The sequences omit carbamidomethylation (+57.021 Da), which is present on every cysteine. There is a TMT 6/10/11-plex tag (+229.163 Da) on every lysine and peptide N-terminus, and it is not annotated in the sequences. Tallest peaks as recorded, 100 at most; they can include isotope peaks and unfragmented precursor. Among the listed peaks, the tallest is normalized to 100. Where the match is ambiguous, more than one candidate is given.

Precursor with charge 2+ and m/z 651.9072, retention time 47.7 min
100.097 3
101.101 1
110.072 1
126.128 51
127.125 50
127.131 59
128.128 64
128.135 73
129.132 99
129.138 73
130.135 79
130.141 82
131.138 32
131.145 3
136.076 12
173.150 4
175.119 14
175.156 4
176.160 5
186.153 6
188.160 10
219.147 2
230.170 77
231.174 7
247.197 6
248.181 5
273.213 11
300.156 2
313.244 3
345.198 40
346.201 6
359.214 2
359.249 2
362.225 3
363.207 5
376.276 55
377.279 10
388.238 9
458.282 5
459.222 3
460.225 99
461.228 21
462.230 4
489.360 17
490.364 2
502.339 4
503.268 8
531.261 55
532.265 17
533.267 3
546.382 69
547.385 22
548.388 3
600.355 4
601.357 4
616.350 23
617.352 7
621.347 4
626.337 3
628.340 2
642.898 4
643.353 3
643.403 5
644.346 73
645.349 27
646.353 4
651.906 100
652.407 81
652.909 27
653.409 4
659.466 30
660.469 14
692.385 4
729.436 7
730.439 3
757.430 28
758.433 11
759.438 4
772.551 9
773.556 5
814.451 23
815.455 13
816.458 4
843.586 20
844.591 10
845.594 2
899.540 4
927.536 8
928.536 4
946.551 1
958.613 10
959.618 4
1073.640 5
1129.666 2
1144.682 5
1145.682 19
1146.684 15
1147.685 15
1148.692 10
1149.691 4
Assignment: DDALIGLK
Posterior probability: 99%
Runners-up: n/a
Modifications: only the fixed ones | Molecular formula: C53[13C]8H105N11[15N]2O17 | Precursor error: +2.9 ppm | Matched intensity: 89% | Cleavages seen: 7 of 7 | Source protein: 4-hydroxybenzoate polyprenyltransferase, mitochondrial (Coq2, Q66JT7) | Residues: 258-265 | Species: Mus musculus | Observed mass: 1301.800 Da
Peak identities: 126.128 = reporter | 127.125 = reporter | 127.131 = reporter | 128.128 = reporter | 128.135 = reporter | 129.132 = reporter | 129.138 = reporter | 130.135 = reporter | 130.141 = reporter | 131.138 = reporter | 131.145 = reporter | 230.170 = cleaved tag | 231.174 = cleaved tag M+1 | 300.156 = int(DAL) | 345.198 = b1 | 346.201 = b1 M+1 | 359.249 = y1-17 | 376.276 = y1 | 377.279 = y1 M+1 | 460.225 = b2 | 461.228 = b2 M+1 | 462.230 = b2 M+2 | 489.360 = y2 | 490.364 = y2 M+1 | 503.268 = a3 | 531.261 = b3 | 532.265 = b3 M+1 | 533.267 = b3 M+2 | 546.382 = y3 | 547.385 = y3 M+1 | 548.388 = y3 M+2 | 616.350 = a4 | 617.352 = a4 M+1 | 626.337 = b4-18 | 642.898 = precursor-18^2+ | 643.403 = precursor-18^2+ M+1 | 644.346 = b4 | 645.349 = b4 M+1 | 646.353 = b4 M+2 | 651.906 = precursor^2+ | 652.407 = precursor^2+ M+1 | 652.909 = precursor^2+ M+2 | 653.409 = precursor^2+ M+3 | 659.466 = y4 | 660.469 = y4 M+1 | 729.436 = a5 | 730.439 = a5 M+1 | 757.430 = b5 | 758.433 = b5 M+1 | 759.438 = b5 M+2 | 772.551 = y5 | 773.556 = y5 M+1 | 814.451 = b6 | 815.455 = b6 M+1 | 816.458 = b6 M+2 | 843.586 = y6 | 844.591 = y6 M+1 | 845.594 = y6 M+2 | 899.540 = a7 | 927.536 = b7 | 928.536 = b7 M+1 | 958.613 = y7 | 959.618 = y7 M+1

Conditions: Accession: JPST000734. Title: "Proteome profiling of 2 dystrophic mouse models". Sample origin: Mus musculus. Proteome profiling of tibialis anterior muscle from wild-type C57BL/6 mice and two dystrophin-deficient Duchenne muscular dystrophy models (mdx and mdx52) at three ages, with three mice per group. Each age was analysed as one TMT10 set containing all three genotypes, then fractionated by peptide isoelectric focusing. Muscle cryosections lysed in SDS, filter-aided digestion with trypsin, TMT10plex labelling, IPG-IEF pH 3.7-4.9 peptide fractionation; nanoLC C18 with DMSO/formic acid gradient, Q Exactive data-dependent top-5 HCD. The sample: strain: C57BL/6 background; material: tibialis anterior muscle; health: mixed: healthy and Duchenne muscular dystrophy models; multiplexed genotypes: wild type, mdx, mdx52 (3 mice each); fraction: IEF fraction 21. Digestion protease: trypsin. Note that the data were acquired on Q Exactive with HCD fragmentation.